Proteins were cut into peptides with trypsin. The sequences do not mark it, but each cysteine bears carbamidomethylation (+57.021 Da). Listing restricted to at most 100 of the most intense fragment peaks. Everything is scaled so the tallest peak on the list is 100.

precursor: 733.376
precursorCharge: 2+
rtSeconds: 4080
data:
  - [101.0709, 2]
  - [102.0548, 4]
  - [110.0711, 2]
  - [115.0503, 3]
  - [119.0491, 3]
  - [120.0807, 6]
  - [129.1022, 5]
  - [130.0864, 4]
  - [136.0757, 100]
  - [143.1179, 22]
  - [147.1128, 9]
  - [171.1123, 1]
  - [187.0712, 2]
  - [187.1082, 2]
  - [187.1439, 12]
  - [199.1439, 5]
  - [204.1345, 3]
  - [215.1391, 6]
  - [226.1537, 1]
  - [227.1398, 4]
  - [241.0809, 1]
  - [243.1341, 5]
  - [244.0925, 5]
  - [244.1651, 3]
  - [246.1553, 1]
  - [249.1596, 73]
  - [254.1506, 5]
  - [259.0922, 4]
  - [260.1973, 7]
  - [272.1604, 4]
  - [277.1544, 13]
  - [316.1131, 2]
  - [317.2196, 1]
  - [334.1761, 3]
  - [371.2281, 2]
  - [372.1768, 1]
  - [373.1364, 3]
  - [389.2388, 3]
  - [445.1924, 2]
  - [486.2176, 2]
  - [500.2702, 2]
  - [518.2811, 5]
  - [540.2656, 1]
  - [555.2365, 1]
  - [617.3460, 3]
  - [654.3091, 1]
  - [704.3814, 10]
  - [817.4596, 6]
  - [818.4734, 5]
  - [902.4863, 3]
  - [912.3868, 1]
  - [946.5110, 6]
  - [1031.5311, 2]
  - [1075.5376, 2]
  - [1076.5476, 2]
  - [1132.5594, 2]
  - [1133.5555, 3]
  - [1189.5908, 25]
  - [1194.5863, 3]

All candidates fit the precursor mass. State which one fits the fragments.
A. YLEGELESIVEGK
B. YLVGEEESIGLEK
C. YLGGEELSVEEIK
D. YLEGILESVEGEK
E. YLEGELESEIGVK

Option C. Number of matched b and y ions: 5 for A, 4 for B, 13 for C, 4 for D and 3 for E.

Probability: 99%
Annotated peaks:
102.05,imm. E
115.05,int(GG)
129.10,y1-H2O
130.09,y1-NH3
136.08,imm. Y
143.12,int(LG-CO)
147.11,y1
171.11,int(LG)
187.07,int(GE)
187.11,int(SV)
215.14,int(EL-CO)
241.08,int(EE-H2O)
243.13,int(EL)
244.09,int(GGE)
249.16,a2
259.09,int(EE)
260.20,y2
277.15,b2
316.11,int(GEE)
334.18,b3
371.23,y3-H2O
372.18,int(EEL)
373.14,int(GGEE)
389.24,y3
445.19,int(SVEE)
500.27,y4-H2O
518.28,y4
617.35,y5
704.38,y6
817.46,y7
946.51,y8
1075.54,y9
1076.55,y9 M+1
1132.56,y10
1133.56,y10 M+1
1189.59,y11